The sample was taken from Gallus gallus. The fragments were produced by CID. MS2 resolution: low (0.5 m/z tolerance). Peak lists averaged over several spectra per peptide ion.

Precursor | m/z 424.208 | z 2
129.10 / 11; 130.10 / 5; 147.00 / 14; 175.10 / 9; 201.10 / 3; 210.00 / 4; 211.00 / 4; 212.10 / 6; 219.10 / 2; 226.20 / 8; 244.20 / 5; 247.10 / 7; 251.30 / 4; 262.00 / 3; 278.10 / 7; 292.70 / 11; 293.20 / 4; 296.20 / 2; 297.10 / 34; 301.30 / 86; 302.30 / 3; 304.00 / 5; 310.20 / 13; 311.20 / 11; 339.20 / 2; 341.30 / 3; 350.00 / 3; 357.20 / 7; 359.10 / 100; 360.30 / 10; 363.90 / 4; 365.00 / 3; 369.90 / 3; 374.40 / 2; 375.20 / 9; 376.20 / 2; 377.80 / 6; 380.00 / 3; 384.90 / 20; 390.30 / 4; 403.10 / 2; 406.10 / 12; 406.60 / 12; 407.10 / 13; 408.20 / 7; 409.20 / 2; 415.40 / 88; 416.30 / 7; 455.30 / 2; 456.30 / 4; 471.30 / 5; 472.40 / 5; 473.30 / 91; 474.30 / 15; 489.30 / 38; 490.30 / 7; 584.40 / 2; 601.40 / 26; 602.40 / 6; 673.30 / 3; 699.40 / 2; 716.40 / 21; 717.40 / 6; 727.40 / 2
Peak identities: 175.10 (y1), 359.10 (y3), 473.30 (y4), 601.40 (y5), 301.30 (y5^2), 716.40 (y6), 247.10 (b2), 375.20 (b3), 489.30 (b4), 673.30 (b6), 244.20 (y2-H2O), 341.30 (y3-H2O), 455.30 (y4-H2O), 456.30 (y4-NH3), 699.40 (y6-NH3), 357.20 (b3-H2O), 471.30 (b4-H2O), 219.10 (a2), 415.40 (precursor-H2O^2), 360.30 (y3 isotope), 376.20 (b3 isotope), 474.30 (y4 isotope), 490.30 (b4 isotope), 602.40 (y5 isotope), 717.40 (y6 isotope)
Suggested sequence: MDKNPSR [0.99]
PTMs: none | Explained intensity: 68% | Bond coverage: 5 of 6 | Protein: Vitellogenin-2 (VTG2, P02845) | Position in protein: 1505-1511 | Residues the ladder does not order: P5-S6